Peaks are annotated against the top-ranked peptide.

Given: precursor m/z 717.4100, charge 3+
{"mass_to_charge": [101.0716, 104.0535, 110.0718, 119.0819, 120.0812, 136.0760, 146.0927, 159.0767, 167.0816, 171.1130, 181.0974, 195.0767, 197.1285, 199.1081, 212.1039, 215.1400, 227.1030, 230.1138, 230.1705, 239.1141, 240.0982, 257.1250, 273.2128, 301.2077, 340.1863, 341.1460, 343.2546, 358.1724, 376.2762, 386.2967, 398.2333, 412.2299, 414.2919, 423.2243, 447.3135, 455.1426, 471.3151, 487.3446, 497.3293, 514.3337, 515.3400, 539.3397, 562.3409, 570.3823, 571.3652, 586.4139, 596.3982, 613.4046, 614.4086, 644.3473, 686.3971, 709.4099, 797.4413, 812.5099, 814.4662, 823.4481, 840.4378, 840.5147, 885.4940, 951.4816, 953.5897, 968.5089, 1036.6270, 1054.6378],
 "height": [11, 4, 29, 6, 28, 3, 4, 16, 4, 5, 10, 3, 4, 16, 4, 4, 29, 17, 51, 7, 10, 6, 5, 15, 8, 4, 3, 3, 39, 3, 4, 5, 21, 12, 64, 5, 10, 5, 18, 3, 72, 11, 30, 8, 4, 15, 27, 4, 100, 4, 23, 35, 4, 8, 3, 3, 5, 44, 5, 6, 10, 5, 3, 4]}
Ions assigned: y1 +K(+229.16) 376.2762, y2 +A 447.3135, y3 +D 562.3409, y4 +F 709.4099, y6 +QM 968.5089, b1 +(+229.16)-A 301.2077, b2 +L 414.2919, b3 +T 515.3400, b4 +V 614.4086, b7 +PEL 953.5897, b8 +T 1054.6378, y6-NH3 951.4816, b3-H2O 497.3293, b4-H2O 596.3982, b8-H2O 1036.6270, a1 273.2128, a2 386.2967, a3 487.3446, a4 586.4139, int. VP 197.1285, int. PE-CO 199.1081, int. TQ-H2O 212.1039, int. LT 215.1400, int. PE 227.1030, int. TQ 230.1138, int. QQ 257.1250, int. PEL 340.1863, int. TQQ 358.1724, immonium Q 101.0716, immonium M 104.0535, immonium F 120.0812, whole tag 230.1705
Candidates, best first:
  (+229.16)-ALTVPELTQQMFDAK(+229.16) (confidence 90%)
Elemental formula: C91[13C]8H162N20[15N]2O28S
Calculated monoisotopic mass: 2149.1859 Da
Error: +10.4 ppm
Intensity explained: 71%
Bonds covered: 11 of 14
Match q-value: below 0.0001
Residues the ladder does not order: P5-L7, Q10-M11

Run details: Organism(s): Mus musculus. Conditions of this sample: material: skeletal muscle. Cleavage enzyme: trypsin. Acquisition was done on Q Exactive HF.